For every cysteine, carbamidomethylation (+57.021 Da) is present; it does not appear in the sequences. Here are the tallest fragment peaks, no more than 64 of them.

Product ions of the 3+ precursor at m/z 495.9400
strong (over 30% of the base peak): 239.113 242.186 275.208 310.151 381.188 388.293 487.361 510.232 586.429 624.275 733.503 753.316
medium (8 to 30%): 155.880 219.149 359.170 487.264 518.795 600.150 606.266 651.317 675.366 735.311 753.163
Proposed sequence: HTAAENEFVVLKK (0.99)
Modifications: none | Calculated monoisotopic mass: 1484.7987 Da | Precursor error: -0.4 ppm | Matched intensity: 81% | Bonds covered: 10 of 12 | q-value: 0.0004 | Residues whose order the peaks leave open: H1-T2
Matched peaks: 275.208: y2, 388.293: y3, 487.361: y4, 586.429: y5, 733.503: y6, 239.113: b2, 310.151: b3, 381.188: b4, 510.232: b5, 624.275: b6, 753.316: b7, 606.266: b6-H2O, 735.311: b7-H2O, 242.186: int(LK)

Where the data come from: Digestion was done with trypsin. Fragmentation by HCD; spectra measured on Orbitrap Exploris 480.